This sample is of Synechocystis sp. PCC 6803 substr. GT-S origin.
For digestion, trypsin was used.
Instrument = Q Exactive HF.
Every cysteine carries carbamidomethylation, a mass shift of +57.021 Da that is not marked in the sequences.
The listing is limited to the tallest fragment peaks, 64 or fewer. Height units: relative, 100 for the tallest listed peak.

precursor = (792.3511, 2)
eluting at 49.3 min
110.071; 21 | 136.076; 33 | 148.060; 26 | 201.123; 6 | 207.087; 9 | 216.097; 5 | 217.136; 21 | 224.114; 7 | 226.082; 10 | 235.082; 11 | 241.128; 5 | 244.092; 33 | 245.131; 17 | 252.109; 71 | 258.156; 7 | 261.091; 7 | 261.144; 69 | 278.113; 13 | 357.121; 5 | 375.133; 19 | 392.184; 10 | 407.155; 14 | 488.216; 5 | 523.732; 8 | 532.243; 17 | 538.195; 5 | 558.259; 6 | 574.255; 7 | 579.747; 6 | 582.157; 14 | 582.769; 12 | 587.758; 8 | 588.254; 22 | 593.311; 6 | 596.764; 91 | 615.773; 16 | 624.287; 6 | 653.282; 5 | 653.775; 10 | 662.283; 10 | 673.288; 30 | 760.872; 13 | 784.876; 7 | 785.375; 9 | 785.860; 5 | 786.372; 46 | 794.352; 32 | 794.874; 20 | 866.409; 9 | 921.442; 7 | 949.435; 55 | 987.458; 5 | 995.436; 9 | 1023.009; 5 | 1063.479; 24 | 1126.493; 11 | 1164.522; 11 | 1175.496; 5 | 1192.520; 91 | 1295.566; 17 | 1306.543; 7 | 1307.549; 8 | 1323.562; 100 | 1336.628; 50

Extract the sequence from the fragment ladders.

The neutral mass calculated from the precursor m/z 792.3511 and charge 2+ is 1582.688 Da.

We read the y series from the C-terminus, starting from water plus a proton (19.018):
y1 148.060: +129.042 = E
y2 261.144: +113.084 = L/I
y3 392.184: +131.040 = M
From the last y ion to the whole peptide (MH+): 1191.51 = a stretch of undetermined residues

For the b series, read from the N-terminus and start from a proton (1.007):
b2 258.156: +257.149 = a gap that fits E + K, or R + T (order open)
b 558.259: +300.103 = a gap that fits H + Y, or N + W (order open)
b 673.288: +115.029 = D
b 786.372: +113.084 = L/I
b 949.435: +163.063 = Y
b 1063.479: +114.044 = N
b 1192.520: +129.041 = E
b 1323.562: +131.042 = M
Step from the final b ion to the whole peptide (MH+ - H2O): 242.12 = a gap that fits E + L/I, or K + N (order open)

Result: [gap 257.149][gap 300.103]DLYNEMLE, incomplete where a mass is shown. L = Leu or Ile.

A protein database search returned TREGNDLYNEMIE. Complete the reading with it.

257.149 = TR (calculated 257.149)
300.103 = EGN (calculated 300.107)
Total: 1582.693 Da calculated, 1582.688 Da from the precursor.

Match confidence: near certain
Matched peaks: {"b11+": 1323.562, "b10++": 596.764, "b10+": 1192.520, "y2+": 261.144, "b8+": 949.435, "b7+": 786.372, "Imm-Y": 136.076, "int(NE)": 244.092, "b6+": 673.288, "y1+": 148.060, "b9+": 1063.479, "b10-NH3++": 588.254, "int(MI-CO)": 217.136, "int(NEM)": 375.133, "a11+": 1295.566, "int(MI)": 245.131, "b9++": 532.243, "int(YNE)": 407.155, "int(YN)": 278.113, "a10+": 1164.522, "b11++": 662.283, "y3+": 392.184, "int(NE-H2O)": 226.082, "b11-NH3++": 653.775, "b10-H2O++": 587.758, "b9-NH3++": 523.732, "b11-NH3+ isotope": 1307.549, "b11-NH3+": 1306.543, "a8+": 921.442, "int(EM)": 261.091, "b2+": 258.156, "b5+": 558.259, "int(NE-CO)": 216.097, "b11-H2O++": 653.282, "b2-NH3+": 241.128, "b10-NH3+": 1175.496, "int(NEMI)": 488.216, "int(NEM-H2O)": 357.121, "int(YNEM)": 538.195}